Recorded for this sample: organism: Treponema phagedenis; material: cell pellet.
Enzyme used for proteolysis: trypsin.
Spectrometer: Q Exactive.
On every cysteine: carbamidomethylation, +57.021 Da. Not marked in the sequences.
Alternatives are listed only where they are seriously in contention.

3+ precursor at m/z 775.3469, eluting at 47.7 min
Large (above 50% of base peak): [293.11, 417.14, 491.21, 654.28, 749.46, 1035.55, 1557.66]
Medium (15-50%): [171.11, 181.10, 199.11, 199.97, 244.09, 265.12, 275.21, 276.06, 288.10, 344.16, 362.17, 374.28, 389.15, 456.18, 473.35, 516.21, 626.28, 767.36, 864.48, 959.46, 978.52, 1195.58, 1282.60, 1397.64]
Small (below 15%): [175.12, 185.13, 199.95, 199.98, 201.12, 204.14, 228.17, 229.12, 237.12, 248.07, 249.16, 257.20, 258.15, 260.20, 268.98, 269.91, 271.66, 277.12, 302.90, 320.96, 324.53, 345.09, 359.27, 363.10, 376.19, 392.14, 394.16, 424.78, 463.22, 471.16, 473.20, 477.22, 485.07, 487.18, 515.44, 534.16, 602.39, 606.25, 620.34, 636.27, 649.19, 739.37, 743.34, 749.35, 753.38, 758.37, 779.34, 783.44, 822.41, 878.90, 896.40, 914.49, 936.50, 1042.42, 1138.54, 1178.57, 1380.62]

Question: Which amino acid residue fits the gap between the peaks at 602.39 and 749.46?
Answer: The residue mass of phenylalanine (F) is 147.07, which matches the gap of 147.07.

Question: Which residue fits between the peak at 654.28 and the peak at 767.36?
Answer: A gap of 113.08 fits leucine or isoleucine (L/I), residue mass 113.08.

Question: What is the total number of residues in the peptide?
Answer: Peptide length = 19 residues.

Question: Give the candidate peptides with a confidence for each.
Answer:
- PTYEYICDSCGNDFEVVKK (0.99)

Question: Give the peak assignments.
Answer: y2 at 275.21; y3 at 374.28; y4 at 473.35; y5 at 602.39; y6 at 749.46; y7 at 864.48; y8 at 978.52; y9 at 1035.55; y10 at 1195.58; y11 at 1282.60; y12 at 1397.64; y13 at 1557.66; y13^2 at 779.34; b2 at 199.11; b3 at 362.17; b4 at 491.21; b5 at 654.28; b6 at 767.36; b8 at 1042.42; y2-H2O at 257.20; y10-NH3 at 1178.57; y12-NH3 at 1380.62; b2-H2O at 181.10; b3-H2O at 344.16; b4-H2O at 473.20; b5-H2O at 636.27; b6-H2O at 749.35; a2 at 171.11; a4 at 463.22; a5 at 626.28; a6 at 739.37; int EV-CO at 201.12; int VK at 228.17; int EV at 229.12; int TY-CO at 237.12; int SC at 248.07; int TY at 265.12; int CD at 276.06; int FE at 277.12; int YE at 293.11; int CDS-H2O at 345.09; int CDS at 363.10; int FEV at 376.19; int ICD at 389.15; int DFE at 392.14; int TYE at 394.16; int YEY at 456.18